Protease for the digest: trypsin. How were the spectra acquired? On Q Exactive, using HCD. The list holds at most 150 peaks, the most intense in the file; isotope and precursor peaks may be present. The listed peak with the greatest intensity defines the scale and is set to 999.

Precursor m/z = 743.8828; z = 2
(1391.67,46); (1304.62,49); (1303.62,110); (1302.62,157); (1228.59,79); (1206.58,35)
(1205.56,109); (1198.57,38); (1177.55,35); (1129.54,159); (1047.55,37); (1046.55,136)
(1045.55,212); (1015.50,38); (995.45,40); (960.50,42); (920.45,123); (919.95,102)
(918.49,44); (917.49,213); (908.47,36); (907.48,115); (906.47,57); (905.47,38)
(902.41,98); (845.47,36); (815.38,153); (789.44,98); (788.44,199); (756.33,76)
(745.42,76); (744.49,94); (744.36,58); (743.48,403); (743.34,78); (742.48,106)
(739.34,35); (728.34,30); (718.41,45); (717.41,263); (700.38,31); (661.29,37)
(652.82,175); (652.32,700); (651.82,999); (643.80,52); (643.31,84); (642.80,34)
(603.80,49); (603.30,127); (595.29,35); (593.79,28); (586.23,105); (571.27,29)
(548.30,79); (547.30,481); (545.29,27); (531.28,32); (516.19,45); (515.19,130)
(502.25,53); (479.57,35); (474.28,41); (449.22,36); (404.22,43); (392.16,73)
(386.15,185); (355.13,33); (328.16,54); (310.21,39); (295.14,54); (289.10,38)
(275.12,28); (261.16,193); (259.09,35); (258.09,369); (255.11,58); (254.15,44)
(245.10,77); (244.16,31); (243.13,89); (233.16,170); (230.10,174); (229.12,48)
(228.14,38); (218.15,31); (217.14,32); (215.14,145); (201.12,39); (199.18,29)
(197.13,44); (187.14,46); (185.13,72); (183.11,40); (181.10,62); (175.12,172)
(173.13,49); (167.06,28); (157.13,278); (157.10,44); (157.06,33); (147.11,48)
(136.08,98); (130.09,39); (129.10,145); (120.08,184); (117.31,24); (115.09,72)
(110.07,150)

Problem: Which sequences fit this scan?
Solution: {"AIPC(cam)QEAGLPFQR": "99%"}

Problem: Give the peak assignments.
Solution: y11^2 651.82, y11^2 13C 652.32, y4 547.30, PC(cam) internal 258.09, a2 157.13, y6 717.41, y8 917.49, y9 1045.55, y7 788.44, PC(cam)Q internal 386.15, imm. F 120.08, y11^2 13C2 652.82, PC(cam)-CO internal 230.10, y1 175.12, y11 1302.62, y9 13C 1046.55, PC(cam)QE internal 515.19, y10^2 603.30, y11 13C 1303.62, y10 1205.56, PC(cam)QEA internal 586.23, y7 13C 789.44, y11-NH3^2 643.31, y4 13C 548.30, b2 185.13, y11-NH3^2 13C 643.80, y11 13C2 1304.62, y10^2 13C 603.80, y6 13C 718.41, y8 13C 918.49, C(cam)Q internal 289.10, y9 13C2 1047.55, PC(cam) internal 13C 259.09, y6-NH3 700.38